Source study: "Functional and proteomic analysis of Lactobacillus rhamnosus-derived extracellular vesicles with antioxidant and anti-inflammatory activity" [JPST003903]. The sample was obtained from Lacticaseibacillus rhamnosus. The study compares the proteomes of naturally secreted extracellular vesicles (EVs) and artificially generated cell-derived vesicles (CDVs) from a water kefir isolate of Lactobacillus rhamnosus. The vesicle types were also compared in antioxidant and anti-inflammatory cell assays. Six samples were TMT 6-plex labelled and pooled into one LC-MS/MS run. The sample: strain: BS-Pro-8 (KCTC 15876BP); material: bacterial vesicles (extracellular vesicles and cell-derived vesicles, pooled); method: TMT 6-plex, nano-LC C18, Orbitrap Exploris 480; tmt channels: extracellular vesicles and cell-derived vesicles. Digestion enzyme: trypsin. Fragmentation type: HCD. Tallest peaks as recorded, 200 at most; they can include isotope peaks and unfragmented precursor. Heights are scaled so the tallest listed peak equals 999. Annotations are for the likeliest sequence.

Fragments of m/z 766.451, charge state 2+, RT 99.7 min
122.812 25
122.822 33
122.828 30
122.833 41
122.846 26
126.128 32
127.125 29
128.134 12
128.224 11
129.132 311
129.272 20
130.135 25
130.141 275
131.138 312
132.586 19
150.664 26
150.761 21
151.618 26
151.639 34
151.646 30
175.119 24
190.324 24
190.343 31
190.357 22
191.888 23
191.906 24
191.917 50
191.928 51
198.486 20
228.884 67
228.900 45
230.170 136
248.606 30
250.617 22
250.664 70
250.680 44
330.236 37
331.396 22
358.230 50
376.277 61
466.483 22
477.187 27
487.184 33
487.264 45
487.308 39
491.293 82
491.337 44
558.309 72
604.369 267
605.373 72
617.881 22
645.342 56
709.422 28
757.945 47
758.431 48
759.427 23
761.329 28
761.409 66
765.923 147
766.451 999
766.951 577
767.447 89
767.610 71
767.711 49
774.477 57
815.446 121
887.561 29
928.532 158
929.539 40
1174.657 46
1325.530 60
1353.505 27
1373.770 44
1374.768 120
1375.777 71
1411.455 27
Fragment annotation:
y1 376.277
y3 604.369
y5 774.477
y6 887.561
b1 358.230
b3 558.309
b4 645.342
b5 758.431
b6 815.446
b7 928.532
a1 330.236
precursor-NH3++ 757.945
precursor++ 766.451
intact tag 230.170
reporter 126.128
reporter 127.125
reporter 128.134
reporter 129.132
reporter 130.135
reporter 130.141
reporter 131.138
y3 isotope 605.373
precursor++ isotope 766.951
precursor++ 2nd isotope 767.447
b7 isotope 929.539
Putative peptide: (+229.16)-QAESLGIPMK(+229.16) (secure)
Modifications: a TMT 6/10/11-plex tag on the N-terminus and a TMT 6/10/11-plex tag on K10; Molecular formula: C62[13C]8H120N14[15N]2O19S; Intensity explained: 66%; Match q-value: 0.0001; From protein: Ribose-5-phosphate isomerase A (rpiA, A0AAP8LUV6); Position in protein: 62-71; Species: Lacticaseibacillus rhamnosus; Precursor neutral mass: 1530.887 Da; Order taken from the database: A2-E3, P8-M9